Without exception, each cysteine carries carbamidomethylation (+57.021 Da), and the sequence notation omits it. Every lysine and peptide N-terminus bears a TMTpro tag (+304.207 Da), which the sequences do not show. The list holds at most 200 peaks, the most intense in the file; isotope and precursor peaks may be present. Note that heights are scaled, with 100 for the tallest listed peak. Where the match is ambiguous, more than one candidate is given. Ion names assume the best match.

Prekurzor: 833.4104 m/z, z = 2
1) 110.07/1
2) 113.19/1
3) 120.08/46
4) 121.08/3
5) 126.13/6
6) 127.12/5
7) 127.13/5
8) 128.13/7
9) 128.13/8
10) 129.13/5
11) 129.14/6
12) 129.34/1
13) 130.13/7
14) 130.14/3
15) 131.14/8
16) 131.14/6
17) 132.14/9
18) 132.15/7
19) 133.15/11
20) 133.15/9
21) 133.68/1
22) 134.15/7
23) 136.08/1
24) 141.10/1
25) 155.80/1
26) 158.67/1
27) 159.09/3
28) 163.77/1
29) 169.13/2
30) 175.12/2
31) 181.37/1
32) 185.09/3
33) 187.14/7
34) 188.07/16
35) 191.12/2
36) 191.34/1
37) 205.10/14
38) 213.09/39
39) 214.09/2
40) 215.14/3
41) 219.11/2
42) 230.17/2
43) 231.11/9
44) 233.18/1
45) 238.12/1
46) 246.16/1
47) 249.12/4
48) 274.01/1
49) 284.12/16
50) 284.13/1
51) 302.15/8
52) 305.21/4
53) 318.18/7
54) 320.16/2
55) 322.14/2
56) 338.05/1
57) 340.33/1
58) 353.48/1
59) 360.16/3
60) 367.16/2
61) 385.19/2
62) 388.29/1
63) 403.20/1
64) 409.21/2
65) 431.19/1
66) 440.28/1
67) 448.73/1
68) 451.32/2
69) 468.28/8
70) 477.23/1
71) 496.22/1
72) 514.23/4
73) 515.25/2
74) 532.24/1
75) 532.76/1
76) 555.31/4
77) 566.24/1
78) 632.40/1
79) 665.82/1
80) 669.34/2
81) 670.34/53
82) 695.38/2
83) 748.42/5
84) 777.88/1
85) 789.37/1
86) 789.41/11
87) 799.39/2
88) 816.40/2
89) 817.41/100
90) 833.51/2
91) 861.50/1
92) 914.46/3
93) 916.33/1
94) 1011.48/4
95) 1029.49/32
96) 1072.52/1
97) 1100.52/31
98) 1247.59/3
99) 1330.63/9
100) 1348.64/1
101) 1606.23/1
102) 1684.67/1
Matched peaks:
817.41 → b4
670.34 → b3
120.08 → imm F
213.09 → PD internal
1029.49 → b6
1100.52 → b7
284.12 → PDA internal
205.10 → y1
789.41 → a4
133.15 → reporter ion
133.15 → reporter ion
132.14 → reporter ion
231.11 → FT-H2O internal
1330.63 → b9-H2O
468.28 → b1
128.13 → reporter ion
131.14 → reporter ion
302.15 → AFT-H2O internal
132.15 → reporter ion
318.18 → y2
134.15 → reporter ion
187.14 → TL-CO internal
130.13 → reporter ion
128.13 → reporter ion
129.14 → reporter ion
131.14 → reporter ion
126.13 → reporter ion
127.13 → reporter ion
129.13 → reporter ion
127.12 → reporter ion
555.31 → b2
1011.48 → b6-H2O
249.12 → FT internal
305.21 → intact tag
1247.59 → b8
130.14 → reporter ion
215.14 → TL internal
159.09 → imm W
914.46 → b5
360.16 → DFP internal
185.09 → PD-CO internal
121.08 → imm F+i
320.16 → AFT internal
191.12 → AF-CO internal
214.09 → PD internal+i
799.39 → b4-H2O
219.11 → AF internal
1072.52 → a7
136.08 → imm Y
1348.64 → b9
431.19 → FPDA internal
440.28 → a1
532.24 → PDAFT internal
Call: YSDFPDAFTLW, confident, 99%
Chemical formula: C75[13C]7H109N13[15N]2O22 | Calculated monoisotopic mass: 1664.8047 Da | Precursor error: +0.9 ppm | Backbone bonds with an ion: 10 of 10 | Peptide ends: one end was not made by the enzyme

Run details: Species sampled: Python bivittatus. Sample conditions: material: heart ventricle tissue; mixed: pooled feeding timepoints (TMT multiplex). enzyme=trypsin. The mass spectrometer used for acquisition was Q Exactive HF-X. These are deconvoluted peaks, so an ion of higher charge, the precursor included, can appear at its 1+ m/z.